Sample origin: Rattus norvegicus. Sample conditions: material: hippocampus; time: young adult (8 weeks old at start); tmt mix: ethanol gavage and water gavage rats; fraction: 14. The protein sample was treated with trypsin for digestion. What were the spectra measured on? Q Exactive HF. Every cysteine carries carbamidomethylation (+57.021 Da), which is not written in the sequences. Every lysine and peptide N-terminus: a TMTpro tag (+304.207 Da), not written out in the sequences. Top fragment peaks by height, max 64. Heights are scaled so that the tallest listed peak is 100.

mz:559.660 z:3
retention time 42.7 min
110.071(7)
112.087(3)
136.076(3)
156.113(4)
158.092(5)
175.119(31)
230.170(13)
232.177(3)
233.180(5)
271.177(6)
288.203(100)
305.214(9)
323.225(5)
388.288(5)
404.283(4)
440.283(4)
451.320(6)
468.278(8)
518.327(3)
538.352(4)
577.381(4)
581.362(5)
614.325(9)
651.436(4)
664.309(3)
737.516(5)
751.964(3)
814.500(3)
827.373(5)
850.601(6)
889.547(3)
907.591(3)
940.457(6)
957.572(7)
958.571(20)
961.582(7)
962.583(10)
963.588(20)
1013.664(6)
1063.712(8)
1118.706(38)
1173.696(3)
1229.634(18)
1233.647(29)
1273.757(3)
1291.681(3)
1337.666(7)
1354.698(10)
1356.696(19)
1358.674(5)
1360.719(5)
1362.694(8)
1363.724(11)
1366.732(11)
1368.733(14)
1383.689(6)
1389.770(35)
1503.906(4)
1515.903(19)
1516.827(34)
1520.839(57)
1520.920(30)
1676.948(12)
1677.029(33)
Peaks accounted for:
* 175.119 = y1 +R
* 288.203 = y2 +L
* 664.309 = y5 +CTD
* 827.373 = y6 +Y
* 940.457 = y7 +I
* 737.516 = b1 +K
* 850.601 = b2 +I
* 1013.664 = b3 +Y
* 1173.696 = b4 +C
* 1389.770 = b6 +TD
* 158.092 = y1-NH3
* 271.177 = y2-NH3
* 112.087 = immonium R-NH3
* 136.076 = immonium Y
* 305.214 = whole tag
What it could be:
  KIYCTDLR (very strong, 99%)
Formula: C62[13C]14H127N15[15N]4O20S
From protein: WD repeat-containing protein 48 (Wdr48, A6I3Y0)
Residues: 275-282